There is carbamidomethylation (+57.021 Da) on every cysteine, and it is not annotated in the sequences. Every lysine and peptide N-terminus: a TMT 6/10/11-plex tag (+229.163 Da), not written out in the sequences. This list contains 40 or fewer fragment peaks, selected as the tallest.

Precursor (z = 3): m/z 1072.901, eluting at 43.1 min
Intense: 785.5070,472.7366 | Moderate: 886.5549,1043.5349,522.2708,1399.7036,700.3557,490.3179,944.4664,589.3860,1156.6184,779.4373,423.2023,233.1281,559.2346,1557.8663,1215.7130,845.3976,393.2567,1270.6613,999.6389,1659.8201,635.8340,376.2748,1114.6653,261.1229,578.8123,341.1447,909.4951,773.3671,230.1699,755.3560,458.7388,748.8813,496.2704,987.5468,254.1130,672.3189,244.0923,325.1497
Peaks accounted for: y1 (376.2748), y2 (490.3179), y3 (589.3860), y5 (785.5070), y5²⁺ (393.2567), y6 (886.5549), y7 (999.6389), y8 (1114.6653), y9 (1215.7130), y13 (1557.8663), y13²⁺ (779.4373), y15²⁺ (909.4951), b2 (496.2704), b5 (845.3976), b5²⁺ (423.2023), b6 (944.4664), b6²⁺ (472.7366), b7 (1043.5349), b7²⁺ (522.2708), b8 (1156.6184), b8²⁺ (578.8123), b9 (1270.6613), b9²⁺ (635.8340), b10 (1399.7036), b10²⁺ (700.3557), b11²⁺ (748.8813), b12 (1659.8201), internal PY-CO (233.1281), internal NE (244.0923), internal PY (261.1229), internal NEP (341.1447), internal PSSATD (559.2346), tag ion (230.1699)
Hits:
1) EHGYEVVLNEPYPSSATDLTPVVNK (prob. 0.99)
Modifications: only the fixed ones
Elemental formula: C139[13C]8H228N32[15N]2O46
Calculated monoisotopic mass: 3215.6756 Da
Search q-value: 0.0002
Residues whose order the peaks leave open: E1-H2, G3-E5, P13-A16, P21-V22

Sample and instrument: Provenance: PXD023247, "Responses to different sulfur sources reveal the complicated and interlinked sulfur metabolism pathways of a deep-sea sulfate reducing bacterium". The sample derives from Oceanidesulfovibrio marinus. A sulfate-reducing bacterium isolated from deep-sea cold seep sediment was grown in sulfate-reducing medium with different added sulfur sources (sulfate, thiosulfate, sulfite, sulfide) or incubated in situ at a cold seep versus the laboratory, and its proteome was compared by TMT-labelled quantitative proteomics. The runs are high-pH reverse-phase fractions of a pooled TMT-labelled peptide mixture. Sample conditions: run type: fraction series; strain: CS1; material: cells. Proteins were proteolysed with trypsin. Fragmentation was carried out by HCD, with Q Exactive Plus as the instrument.